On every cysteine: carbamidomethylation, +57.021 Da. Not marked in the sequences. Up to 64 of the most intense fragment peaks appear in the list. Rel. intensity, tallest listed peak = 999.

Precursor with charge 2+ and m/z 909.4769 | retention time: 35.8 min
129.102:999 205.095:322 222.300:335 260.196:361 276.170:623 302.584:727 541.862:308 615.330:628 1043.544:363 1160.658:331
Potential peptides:
  FKEAVEANKWPEELK, probability 90%
Molecular formula: C84H128N20O25 | Calculated monoisotopic mass: 1816.9359 Da | Intensity explained: 60% | Protein match: Aconitate hydratase, mitochondrial (ASPBRDRAFT_40905, A0A1L9UNG2) | Protein's organism: Aspergillus brasiliensis | Order not shown by the fragments: F1-K2, E3-A7, N8-W10, P11-E13, L14-K15
Assignments:
ion	m/z
y(1)-H2O	129.102
y(2)	260.196
b(2)	276.170
y(5)	615.330
y(8)	1043.544

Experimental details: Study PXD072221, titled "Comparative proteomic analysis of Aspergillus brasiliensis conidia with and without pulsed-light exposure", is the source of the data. Origin (species): Aspergillus brasiliensis CBS 101740. Sample details: strain: CBS 101740; material: conidia; treatment: untreated control; dose: 0 J/cm2. Digestion was done with trypsin. The experiment used Q Exactive HF as its mass spectrometer.